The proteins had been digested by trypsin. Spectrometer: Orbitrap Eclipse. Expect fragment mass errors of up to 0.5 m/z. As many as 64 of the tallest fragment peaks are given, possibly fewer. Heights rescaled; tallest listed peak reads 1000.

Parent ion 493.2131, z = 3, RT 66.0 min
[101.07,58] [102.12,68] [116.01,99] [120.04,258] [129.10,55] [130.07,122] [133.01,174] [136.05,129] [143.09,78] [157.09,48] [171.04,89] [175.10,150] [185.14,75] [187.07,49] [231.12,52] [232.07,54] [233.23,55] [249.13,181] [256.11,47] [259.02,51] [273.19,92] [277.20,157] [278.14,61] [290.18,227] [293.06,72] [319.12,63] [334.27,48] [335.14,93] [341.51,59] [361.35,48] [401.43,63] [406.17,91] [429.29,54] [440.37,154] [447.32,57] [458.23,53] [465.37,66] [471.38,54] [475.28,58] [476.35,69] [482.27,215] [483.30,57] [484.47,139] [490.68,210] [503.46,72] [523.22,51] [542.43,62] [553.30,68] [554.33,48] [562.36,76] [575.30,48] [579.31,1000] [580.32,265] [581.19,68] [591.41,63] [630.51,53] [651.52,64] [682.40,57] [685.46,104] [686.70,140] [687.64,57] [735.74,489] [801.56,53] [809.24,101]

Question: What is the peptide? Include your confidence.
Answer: LYEFEGC[Carbamidomethyl]PFC[Carbamidomethyl]R
P(correct): 99%

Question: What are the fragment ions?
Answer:
y4: 579.31
y4 isotope: 580.32
immonium F: 120.04
y4++: 290.18
y3: 482.27
a2: 249.13
b2: 277.20
y1: 175.10
immonium Y: 136.05
y2: 335.14
b3: 406.17
b4: 553.30
b5: 682.40
y3 isotope: 483.30
y1-H2O: 157.09

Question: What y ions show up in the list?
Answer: y1, y2, y3 and y4.